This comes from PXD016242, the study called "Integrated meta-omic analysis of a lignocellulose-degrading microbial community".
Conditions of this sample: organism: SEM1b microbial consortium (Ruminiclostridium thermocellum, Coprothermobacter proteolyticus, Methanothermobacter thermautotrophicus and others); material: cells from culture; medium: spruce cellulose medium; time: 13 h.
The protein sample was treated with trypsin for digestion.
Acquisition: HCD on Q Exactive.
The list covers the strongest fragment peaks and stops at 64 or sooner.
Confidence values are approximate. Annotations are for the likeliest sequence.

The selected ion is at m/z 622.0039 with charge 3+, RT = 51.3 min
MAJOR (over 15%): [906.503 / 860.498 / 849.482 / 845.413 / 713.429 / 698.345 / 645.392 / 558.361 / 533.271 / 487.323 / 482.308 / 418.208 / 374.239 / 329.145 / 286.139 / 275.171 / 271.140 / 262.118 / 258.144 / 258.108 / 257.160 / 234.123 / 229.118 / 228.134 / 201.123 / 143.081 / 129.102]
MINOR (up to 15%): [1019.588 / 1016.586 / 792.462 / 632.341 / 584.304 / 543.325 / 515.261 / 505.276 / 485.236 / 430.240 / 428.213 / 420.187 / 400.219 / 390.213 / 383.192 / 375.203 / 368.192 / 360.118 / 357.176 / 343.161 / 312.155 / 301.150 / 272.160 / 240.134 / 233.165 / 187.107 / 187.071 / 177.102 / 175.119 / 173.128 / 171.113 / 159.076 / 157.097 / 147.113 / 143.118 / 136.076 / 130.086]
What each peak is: 129.102: y(1)-H2O | 130.086: y(1)-NH3 | 143.081: b(2) | 143.118: internal-AV-CO | 147.113: y(1) | 157.097: internal-VG | 159.076: internal-SA | 171.113: internal-AV | 187.071: internal-AD | 228.134: internal-VQ | 234.123: internal-NF-CO | 257.160: y(2)-H2O | 258.108: b(3) | 258.144: y(2)-NH3 | 262.118: internal-NF | 271.140: internal-GVN | 272.160: internal-SAL | 275.171: y(2) | 286.139: internal-DAV | 301.150: a(4) | 329.145: b(4) | 343.161: internal-DAVG | 357.176: internal-ADAV | 374.239: y(3) | 375.203: internal-NFI | 400.219: a(5) | 418.208: internal-GVNF | 428.213: b(5) | 485.236: b(6) | 487.323: y(4) | 558.361: y(5) | 584.304: b(7) | 632.341: y(12)-NH3^2+ | 645.392: y(6) | 698.345: b(8) | 792.462: y(7) | 845.413: b(9) | 849.482: y(8) | 906.503: y(9) | 1019.588: y(10)
Putative peptide: AADAVGVNFIGGFSALVQK
ID confidence: 99%
PTMs: none | Monoisotopic mass: 1862.9890 Da | Precursor error: +0.4 ppm | Species: Acetivibrio thermocellus | Neutral mass: 1862.990 Da | Stretches of unproven order: none